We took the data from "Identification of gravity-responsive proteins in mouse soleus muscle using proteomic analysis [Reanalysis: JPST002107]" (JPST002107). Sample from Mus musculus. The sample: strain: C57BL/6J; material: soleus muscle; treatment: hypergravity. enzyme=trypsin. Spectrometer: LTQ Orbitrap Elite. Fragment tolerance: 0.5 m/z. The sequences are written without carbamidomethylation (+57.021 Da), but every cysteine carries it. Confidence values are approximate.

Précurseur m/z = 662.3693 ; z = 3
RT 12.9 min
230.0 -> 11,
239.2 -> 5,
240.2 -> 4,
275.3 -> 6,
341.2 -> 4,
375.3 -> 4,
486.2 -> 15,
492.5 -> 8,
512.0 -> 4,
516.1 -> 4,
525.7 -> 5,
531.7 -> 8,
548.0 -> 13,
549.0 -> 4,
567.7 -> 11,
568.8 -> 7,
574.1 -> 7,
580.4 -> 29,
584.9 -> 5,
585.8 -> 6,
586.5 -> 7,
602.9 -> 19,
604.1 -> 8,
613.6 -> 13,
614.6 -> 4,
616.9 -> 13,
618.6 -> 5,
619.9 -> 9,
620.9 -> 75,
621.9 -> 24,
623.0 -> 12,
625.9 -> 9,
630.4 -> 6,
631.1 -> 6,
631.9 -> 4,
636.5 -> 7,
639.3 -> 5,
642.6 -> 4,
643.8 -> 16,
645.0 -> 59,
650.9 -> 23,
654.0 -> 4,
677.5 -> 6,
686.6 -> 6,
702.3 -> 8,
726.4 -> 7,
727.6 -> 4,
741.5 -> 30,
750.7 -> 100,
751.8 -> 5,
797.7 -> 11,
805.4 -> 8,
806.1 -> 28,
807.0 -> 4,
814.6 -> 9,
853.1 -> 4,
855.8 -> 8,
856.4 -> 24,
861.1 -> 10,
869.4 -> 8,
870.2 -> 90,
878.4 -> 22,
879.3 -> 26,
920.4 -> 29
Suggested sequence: TQQQPPHGEKKPKPEKK (99%)
Elemental formula: C87H145N27O26
Mass error: +0.3 ppm
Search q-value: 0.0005
Protein: Valine--tRNA ligase (Vars1, Q9Z1Q9)
Residues: 253-269
Species: Mus musculus
Ion assignments:
ion	m/z
y2	275.3
y6	726.4
y10^2	584.9
y13^2	750.7
y14^2	814.6
y15^2	878.4
b2	230.0
b4	486.2
b11^2	630.4
b15^2	855.8
b16^2	920.4
y13-H2O^2	741.5